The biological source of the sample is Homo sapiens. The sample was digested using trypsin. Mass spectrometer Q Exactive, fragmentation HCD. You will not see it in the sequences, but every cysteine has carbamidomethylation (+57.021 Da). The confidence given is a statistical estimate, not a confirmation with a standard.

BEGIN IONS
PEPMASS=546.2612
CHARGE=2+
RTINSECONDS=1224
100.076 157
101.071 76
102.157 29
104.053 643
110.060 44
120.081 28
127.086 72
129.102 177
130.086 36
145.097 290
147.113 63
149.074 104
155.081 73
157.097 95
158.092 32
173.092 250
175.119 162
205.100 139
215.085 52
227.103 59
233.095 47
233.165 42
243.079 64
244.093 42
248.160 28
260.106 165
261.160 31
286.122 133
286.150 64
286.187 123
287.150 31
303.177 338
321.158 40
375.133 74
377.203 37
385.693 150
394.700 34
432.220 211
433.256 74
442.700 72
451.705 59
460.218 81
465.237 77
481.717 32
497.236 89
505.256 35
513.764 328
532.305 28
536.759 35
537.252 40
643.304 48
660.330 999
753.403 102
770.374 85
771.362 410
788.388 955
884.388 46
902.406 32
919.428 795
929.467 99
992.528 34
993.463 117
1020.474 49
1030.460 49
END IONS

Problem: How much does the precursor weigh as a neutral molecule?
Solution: Taking the proton mass 1.00728 off the m/z and then multiplying by 2 gives 1090.508 Da.

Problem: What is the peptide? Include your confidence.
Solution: ATMQDLEQR
Match probability: 0.99

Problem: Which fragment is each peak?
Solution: 175.119 -> y1; 303.177 -> y2; 432.220 -> y3; 660.330 -> y5; 788.388 -> y6; 394.700 -> y6^2; 919.428 -> y7; 460.218 -> y7^2; 1020.474 -> y8; 173.092 -> b2; 158.092 -> y1-17; 286.150 -> y2-17; 643.304 -> y5-17; 770.374 -> y6-18; 771.362 -> y6-17; 385.693 -> y6-18^2; 902.406 -> y7-17; 451.705 -> y7-17^2; 155.081 -> b2-18; 286.122 -> b3-18; 145.097 -> a2; 537.252 -> p-18^2; 205.100 -> TM-28 internal; 215.085 -> TM-18 internal; 233.095 -> TM internal; 244.093 -> QD internal; 260.106 -> MQ internal; 375.133 -> MQD internal; 101.071 -> immonium Q; 104.053 -> immonium M

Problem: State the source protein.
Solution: Dystrophin (DMD, P11532), residues 2515 to 2523.

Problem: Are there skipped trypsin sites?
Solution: There are none.

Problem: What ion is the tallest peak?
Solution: The ion observed at m/z 660.330 is y5. It represents the last 5 residues (DLEQR), charge 1+.

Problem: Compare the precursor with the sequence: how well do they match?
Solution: Calc. m/z 546.2611, error +0.1 ppm.